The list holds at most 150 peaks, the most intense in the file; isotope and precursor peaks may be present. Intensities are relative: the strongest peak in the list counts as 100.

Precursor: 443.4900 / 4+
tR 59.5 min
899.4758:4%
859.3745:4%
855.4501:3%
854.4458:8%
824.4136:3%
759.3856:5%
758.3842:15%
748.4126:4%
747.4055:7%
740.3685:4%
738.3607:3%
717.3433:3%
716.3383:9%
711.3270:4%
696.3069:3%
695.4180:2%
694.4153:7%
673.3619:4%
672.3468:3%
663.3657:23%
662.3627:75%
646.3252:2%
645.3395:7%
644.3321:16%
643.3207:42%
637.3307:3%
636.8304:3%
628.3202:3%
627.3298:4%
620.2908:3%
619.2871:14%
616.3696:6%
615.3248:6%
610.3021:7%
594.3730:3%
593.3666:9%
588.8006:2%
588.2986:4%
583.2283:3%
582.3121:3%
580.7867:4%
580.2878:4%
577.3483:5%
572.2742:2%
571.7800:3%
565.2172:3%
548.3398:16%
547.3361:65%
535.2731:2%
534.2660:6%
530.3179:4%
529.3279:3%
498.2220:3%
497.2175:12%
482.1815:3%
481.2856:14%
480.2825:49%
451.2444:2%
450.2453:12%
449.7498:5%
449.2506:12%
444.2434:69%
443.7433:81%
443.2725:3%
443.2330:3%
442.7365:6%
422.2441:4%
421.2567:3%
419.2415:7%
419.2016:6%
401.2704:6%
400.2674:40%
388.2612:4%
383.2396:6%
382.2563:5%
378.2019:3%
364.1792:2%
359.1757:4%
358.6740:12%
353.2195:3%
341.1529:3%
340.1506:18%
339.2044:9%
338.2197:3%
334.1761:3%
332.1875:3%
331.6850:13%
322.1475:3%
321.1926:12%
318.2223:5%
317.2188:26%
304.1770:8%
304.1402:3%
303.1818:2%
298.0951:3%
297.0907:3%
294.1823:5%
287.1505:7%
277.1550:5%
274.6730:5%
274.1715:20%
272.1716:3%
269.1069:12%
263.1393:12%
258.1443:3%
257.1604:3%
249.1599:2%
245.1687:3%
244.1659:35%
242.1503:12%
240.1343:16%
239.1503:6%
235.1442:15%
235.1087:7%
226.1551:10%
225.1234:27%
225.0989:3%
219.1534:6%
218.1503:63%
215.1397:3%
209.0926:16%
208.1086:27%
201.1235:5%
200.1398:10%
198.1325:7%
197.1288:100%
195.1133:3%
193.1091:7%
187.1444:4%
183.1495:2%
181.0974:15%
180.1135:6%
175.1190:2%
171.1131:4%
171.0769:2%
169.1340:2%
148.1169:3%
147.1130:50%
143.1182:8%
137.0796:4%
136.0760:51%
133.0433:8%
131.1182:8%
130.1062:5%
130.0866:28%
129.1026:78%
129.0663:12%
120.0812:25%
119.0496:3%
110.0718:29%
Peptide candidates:
- QPLQKPSHC[Carbamidomethyl]TIYVAK via the M+1 peak (90%)
Modifications: carbamidomethylation on C9 | Chemical formula: C79H128N22O22S | Monoisotopic mass: 1768.9294 Da | Matched intensity: 34% | Cleavages seen: 9 of 14 | Protein: Leucine--tRNA ligase, cytoplasmic (LARS1, Q9P2J5) | Position in protein: 928-942 | Species: Homo sapiens | Precursor neutral mass: 1769.931 Da (M+1 peak)
Fragment matches:
imm. H: 110.0718
y1-H2O+: 129.1026
y1-NH3+: 130.0866
y1-H2O+ isotope: 130.1062
imm. C(cam): 133.0433
imm. Y: 136.0760
imm. Y isotope: 137.0796
y1+: 147.1130
y1+ isotope: 148.1169
y2-H2O+: 200.1398
y2-NH3+: 201.1235
b2-H2O+: 208.1086
b2-NH3+: 209.0926
y2+: 218.1503
y2+ isotope: 219.1534
y3+: 317.2188
y3+ isotope: 318.2223
b3-H2O+: 321.1926
int(YVA): 334.1761
b3+: 339.2044
int(TIY): 378.2019
b4-H2O+: 449.2506
b8-NH3++: 450.2453
y4+: 480.2825
y4+ isotope: 481.2856
int(PSHC[Carbamidomethyl]): 482.1815
b5-H2O+: 577.3483
b10-H2O++: 580.2878
b10-H2O++ isotope: 580.7867
int(PSHC[Carbamidomethyl]T): 583.2283
y10++: 588.2986
y10++ isotope: 588.8006
y5+: 593.3666
y5+ isotope: 594.3730
b11-H2O++: 636.8304
b11-H2O++ isotope: 637.3307
y6+: 694.4153
y6+ isotope: 695.4180
y7+: 854.4458
y7+ isotope: 855.4501
b8-NH3+: 899.4758

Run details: Taxonomy: Homo sapiens. Conditions of this sample: strain: HEK293T; material: cells; method: Q Exactive, data-dependent MS/MS. Peptides were produced with trypsin as the protease. Fragmentation technique: HCD.